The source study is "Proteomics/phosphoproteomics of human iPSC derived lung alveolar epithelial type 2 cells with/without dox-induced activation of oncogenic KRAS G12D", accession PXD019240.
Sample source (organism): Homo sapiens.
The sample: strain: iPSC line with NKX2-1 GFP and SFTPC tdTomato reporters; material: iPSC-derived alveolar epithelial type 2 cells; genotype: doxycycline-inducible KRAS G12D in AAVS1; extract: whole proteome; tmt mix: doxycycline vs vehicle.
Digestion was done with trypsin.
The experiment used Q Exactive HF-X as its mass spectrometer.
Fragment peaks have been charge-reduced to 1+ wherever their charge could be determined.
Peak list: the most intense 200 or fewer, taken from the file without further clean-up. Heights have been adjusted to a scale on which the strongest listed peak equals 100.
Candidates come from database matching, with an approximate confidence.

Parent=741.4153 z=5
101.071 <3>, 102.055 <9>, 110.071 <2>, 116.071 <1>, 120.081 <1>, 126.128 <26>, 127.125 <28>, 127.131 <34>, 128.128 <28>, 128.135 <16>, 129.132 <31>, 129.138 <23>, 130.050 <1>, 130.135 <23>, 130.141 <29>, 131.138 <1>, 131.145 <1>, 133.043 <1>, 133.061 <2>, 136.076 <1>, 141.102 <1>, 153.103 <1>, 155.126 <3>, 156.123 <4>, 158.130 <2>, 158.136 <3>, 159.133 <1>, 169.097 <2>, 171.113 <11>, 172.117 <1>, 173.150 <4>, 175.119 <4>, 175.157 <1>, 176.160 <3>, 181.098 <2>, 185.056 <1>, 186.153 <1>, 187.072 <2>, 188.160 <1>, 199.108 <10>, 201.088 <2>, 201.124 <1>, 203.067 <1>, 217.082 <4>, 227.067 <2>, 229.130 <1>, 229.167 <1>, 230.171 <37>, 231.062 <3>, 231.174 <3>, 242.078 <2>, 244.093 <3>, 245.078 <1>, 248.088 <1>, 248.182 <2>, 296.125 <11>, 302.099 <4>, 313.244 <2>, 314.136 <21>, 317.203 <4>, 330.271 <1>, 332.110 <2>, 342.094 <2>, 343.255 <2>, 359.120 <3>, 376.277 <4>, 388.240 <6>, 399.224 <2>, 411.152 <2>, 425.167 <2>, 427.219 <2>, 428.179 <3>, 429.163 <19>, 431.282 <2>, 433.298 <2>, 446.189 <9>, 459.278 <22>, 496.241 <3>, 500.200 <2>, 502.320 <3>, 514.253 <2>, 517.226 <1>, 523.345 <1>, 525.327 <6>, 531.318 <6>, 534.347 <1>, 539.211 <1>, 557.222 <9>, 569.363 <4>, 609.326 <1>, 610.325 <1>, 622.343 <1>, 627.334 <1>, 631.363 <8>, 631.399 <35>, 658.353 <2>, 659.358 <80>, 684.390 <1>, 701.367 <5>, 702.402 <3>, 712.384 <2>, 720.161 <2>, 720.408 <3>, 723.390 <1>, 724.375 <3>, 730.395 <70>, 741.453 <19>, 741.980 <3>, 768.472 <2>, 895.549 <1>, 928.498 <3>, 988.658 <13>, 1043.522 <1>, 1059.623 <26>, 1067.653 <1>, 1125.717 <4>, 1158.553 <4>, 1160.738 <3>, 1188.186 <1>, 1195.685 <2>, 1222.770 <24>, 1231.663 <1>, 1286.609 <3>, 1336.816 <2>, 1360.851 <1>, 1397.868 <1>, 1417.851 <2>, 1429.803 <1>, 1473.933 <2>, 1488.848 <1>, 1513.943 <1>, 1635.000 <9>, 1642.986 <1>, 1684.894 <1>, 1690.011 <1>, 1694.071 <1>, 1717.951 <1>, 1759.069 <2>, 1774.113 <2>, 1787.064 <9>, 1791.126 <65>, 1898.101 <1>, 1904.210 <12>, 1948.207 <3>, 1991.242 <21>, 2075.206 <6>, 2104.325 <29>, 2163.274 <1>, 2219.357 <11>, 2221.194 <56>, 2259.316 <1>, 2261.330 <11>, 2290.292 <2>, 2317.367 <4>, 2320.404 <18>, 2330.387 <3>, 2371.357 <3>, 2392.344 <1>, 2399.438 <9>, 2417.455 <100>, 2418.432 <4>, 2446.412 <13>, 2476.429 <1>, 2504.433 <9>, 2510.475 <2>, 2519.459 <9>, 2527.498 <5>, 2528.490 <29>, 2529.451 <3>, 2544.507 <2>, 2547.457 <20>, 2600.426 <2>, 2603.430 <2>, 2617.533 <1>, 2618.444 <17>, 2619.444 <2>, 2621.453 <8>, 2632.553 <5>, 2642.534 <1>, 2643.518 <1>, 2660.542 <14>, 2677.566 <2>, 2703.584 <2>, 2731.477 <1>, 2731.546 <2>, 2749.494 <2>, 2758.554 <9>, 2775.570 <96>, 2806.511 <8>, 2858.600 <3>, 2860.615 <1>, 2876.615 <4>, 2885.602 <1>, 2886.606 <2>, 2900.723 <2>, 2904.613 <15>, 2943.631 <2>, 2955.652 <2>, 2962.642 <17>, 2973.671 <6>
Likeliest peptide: [+229.1629]-SAAAEAPTDDQPTDLSLPK[+229.1629]NPHK[+229.1629]PTGK[+229.1629] - 0.99
Modified residues: a TMT 6/10/11-plex tag on the N-terminus, a TMT 6/10/11-plex tag on K19, a TMT 6/10/11-plex tag on K23 and a TMT 6/10/11-plex tag on K27
Chemical formula: C151[13C]16H272N38[15N]4O51
Calculated mass: 3702.0400 Da
Precursor mass error: +0.0 ppm
Intensity explained: 71%
Protein match: AT-rich interactive domain-containing protein 5B (ARID5B, Q14865)
Location: 894-920
Species: Homo sapiens
Observed mass: 3702.040 Da
Identified fragments: 101.071 -> immonium Q, 102.055 -> immonium E, 110.071 -> immonium H, 126.128 -> tag reporter, 127.125 -> tag reporter, 127.131 -> tag reporter, 128.128 -> tag reporter, 128.135 -> tag reporter, 129.132 -> tag reporter, 129.138 -> tag reporter, 130.135 -> tag reporter, 130.141 -> tag reporter, 131.138 -> tag reporter, 131.145 -> tag reporter, 141.102 -> internal-AP-CO, 169.097 -> internal-AP, 171.113 -> internal-PT-CO, 172.117 -> internal-PT-CO 13C, 181.098 -> internal-PT-H2O, 199.108 -> internal-PT, 201.088 -> internal-AE, 201.124 -> internal-LS, 203.067 -> internal-DD-CO, 217.082 -> internal-TD, 230.171 -> whole tag, 231.062 -> internal-DD, 231.174 -> whole tag 13C, 244.093 -> internal-DQ, 296.125 -> internal-PTD-H2O, 314.136 -> internal-PTD, 317.203 -> b1, 332.110 -> internal-TDD, 359.120 -> internal-DDQ, 376.277 -> y1, 388.240 -> b2, 427.219 -> internal-PTDL, 429.163 -> internal-PTDD, 431.282 -> a3, 433.298 -> y2, 459.278 -> b3, 514.253 -> internal-PTDLS, 534.347 -> y3, 557.222 -> internal-PTDDQ, 569.363 -> internal-PK[+229.1629]N, 627.334 -> internal-PTDLSL, 631.363 -> a5, 631.399 -> y4, 659.358 -> b5, 702.402 -> a6, 712.384 -> b6-H2O, 730.395 -> b6, 928.498 -> b8, 988.658 -> y5, 1043.522 -> b9, 1125.717 -> y6, 1158.553 -> b10, 1160.738 -> internal-PK[+229.1629]NPHK[+229.1629], 1222.770 -> y7, 1286.609 -> b11, 1336.816 -> y8, 1429.803 -> y20-H2O++, 1694.071 -> y9, 1774.113 -> y10-NH3, 1791.126 -> y10, 1904.210 -> y11, 1991.242 -> y12, 2104.325 -> y13, 2219.357 -> y14, 2320.404 -> y15, 2399.438 -> y16-H2O, 2417.455 -> y16, 2527.498 -> y17-H2O, 2528.490 -> y17-NH3, 2642.534 -> y18-H2O, 2643.518 -> y18-H2O 13C, 2660.542 -> y18, 2758.554 -> y19-NH3, 2775.570 -> y19, 2858.600 -> y20-H2O, 2876.615 -> y20, 2955.652 -> y21-H2O, 2973.671 -> y21